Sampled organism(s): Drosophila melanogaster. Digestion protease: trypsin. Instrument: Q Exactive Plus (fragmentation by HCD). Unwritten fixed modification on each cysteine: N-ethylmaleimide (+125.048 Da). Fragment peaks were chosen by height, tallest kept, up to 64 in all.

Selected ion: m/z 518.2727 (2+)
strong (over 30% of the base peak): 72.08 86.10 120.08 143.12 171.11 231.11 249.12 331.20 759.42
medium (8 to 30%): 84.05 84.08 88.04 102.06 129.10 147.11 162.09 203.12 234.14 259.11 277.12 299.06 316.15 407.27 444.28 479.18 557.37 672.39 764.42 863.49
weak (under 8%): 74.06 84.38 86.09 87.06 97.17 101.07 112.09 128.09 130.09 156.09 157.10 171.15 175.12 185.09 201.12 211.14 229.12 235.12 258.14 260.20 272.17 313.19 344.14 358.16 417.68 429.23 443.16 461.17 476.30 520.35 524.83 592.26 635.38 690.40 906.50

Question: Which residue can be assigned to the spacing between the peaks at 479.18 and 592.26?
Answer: A difference of 113.08 is observed; it matches leucine or isoleucine (L/I), residue mass 113.08.

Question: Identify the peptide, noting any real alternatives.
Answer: [Acetyl]-SFSDLLPSK
Probability: 90%

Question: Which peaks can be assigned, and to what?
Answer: y1 at 147.11; y2 at 234.14; y3 at 331.20; y4 at 444.28; y5 at 557.37; y6 at 672.39; y7 at 759.42; y8 at 906.50; b2 at 277.12; b4 at 479.18; b5 at 592.26; y1-H2O at 129.10; y1-NH3 at 130.09; y3-H2O at 313.19; b2-H2O at 259.11; b4-H2O at 461.17; a1 at 102.06; a2 at 249.12; internal PS-CO at 157.10; internal PS at 185.09; internal DL-CO at 201.12; internal LP at 211.14; internal DL at 229.12; internal SDL at 316.15; internal SDLL at 429.23; immonium K-NH3 at 84.08; immonium L/I at 86.10; immonium D at 88.04; immonium F at 120.08

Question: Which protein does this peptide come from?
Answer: Tripeptidyl-peptidase 2 (TppII, Q9V6K1), residues 209 to 217.

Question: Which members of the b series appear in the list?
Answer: b2, b4 and b5.